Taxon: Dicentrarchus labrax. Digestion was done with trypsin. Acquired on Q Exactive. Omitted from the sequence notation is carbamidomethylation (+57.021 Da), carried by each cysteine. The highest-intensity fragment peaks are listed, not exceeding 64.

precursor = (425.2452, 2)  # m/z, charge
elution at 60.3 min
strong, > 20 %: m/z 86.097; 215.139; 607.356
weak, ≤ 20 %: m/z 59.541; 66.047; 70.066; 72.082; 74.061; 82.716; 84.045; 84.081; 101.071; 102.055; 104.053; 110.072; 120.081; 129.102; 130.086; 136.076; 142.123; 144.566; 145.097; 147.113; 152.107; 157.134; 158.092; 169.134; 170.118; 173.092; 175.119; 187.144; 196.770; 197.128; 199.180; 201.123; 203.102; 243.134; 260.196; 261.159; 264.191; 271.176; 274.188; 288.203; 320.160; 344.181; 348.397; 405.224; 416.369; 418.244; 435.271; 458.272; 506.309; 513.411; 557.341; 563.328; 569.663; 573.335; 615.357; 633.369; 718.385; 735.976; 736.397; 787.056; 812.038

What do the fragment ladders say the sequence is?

Precursor: m/z 425.2452; charge: 2+; neutral mass: 848.476 Da.

y series, C-terminal end first, starting from the mass of water plus a proton (19.018):
y1 175.119: +156.101 = R
y2 288.203: +113.084 = L/I
y3 435.271: +147.068 = F
y4 506.309: +71.038 = A
y5 607.356: +101.047 = T
y6 736.397: +129.041 = E
MH+ exceeds the last y ion by 113.09, corresponding to L/I

b ladder (N-terminus first), start = proton (1.007):
b2 243.134: +242.127 = a gap, perhaps E + L/I, or K + N
b3 344.181: +101.047 = T

Matched peptide: LETAFLR. Calculated mass: 848.476 Da. The mass differences alone cannot distinguish L from I.

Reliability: firm, 99%
Peak assignments:
* 175.119 = y1 +R
* 288.203 = y2 +L
* 435.271 = y3 +F
* 506.309 = y4 +A
* 607.356 = y5 +T
* 736.397 = y6 +E
* 243.134 = b2 +LE
* 344.181 = b3 +T
* 158.092 = y1-NH3
* 271.176 = y2-NH3
* 418.244 = y3-NH3
* 718.385 = y6-H2O
* 215.139 = a2
* 145.097 = int(TA-CO)
* 173.092 = int(TA)
* 261.159 = int(FL)
* 320.160 = int(TAF)
* 74.061 = imm. T
* 84.045 = imm. E-H2O
* 86.097 = imm. L/I
* 102.055 = imm. E
* 120.081 = imm. F